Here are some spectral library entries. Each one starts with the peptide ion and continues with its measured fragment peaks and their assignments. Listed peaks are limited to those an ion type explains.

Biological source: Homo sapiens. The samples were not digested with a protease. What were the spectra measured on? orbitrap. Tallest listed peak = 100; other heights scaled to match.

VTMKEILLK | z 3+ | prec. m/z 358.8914
129.102 100 y1-H2O
130.086 35 y1-NH3
147.113 39 y1
173.128 15 a2
201.124 6 b2
242.186 6 y2-H2O
260.197 25 y2
353.219 5 prec-NH3 3+
356.218 10 int(EIL)
371.228 11 int(KEI)
372.255 4 y6 2+
373.281 15 y3
389.184 5 int(MKE)
484.313 20 int(KEIL)
486.364 13 y4
488.298 5 y8 2+
490.233 13 int(TMKE)
589.302 5 b5
597.396 22 y5-H2O
615.408 31 y5
743.502 44 y6
874.538 5 y7
ID confidence: 0.99

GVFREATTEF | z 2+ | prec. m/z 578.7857
120.081 100 Imm-F
129.102 47 a2
157.097 6 b2
166.086 54 y1
185.092 9 int(TT-H2O)
203.103 6 int(TT)
231.098 5 int(TE)
277.119 24 y2-H2O
460.266 8 b4
561.315 7 a5
589.308 7 b5
632.352 13 a6
643.320 4 b6-NH3
660.345 15 b6
733.399 16 a7
743.384 16 b7-H2O
761.391 13 b7
834.447 25 a8
844.431 30 b8-H2O
862.442 14 b8
963.489 41 a9
991.482 23 b9
1000.473 4 y8
ID confidence: 0.99